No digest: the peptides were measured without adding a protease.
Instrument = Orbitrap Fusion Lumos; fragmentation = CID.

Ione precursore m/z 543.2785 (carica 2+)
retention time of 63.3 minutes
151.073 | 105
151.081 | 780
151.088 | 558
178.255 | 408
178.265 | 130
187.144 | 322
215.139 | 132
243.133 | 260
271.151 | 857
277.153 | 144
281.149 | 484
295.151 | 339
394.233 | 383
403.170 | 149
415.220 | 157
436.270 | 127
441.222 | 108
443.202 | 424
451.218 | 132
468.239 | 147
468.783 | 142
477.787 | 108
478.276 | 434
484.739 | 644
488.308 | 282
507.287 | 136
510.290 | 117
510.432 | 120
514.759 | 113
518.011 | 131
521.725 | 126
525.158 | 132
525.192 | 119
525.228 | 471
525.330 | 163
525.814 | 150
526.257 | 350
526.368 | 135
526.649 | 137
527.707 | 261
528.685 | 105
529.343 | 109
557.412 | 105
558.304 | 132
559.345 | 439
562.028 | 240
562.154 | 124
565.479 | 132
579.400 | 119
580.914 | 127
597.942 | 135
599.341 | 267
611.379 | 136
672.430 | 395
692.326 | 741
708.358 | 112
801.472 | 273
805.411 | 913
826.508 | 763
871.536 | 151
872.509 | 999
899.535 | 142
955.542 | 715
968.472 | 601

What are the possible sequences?
YITEGQIYV - 99%

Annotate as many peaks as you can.
b2 = 277.153, y2 = 281.149, y3 = 394.233, b6 = 692.326, y6 = 708.358, b7 = 805.411, b8 = 968.472
Probable second peptide in the scan: TLAEIAKVEL (2+), giving b2 = 215.139, b4 = 415.220, y4 = 488.308, y5 = 559.345, b6 = 599.341, y6 = 672.430, y7 = 801.472, b8 = 826.508, y8 = 872.509, b9 = 955.542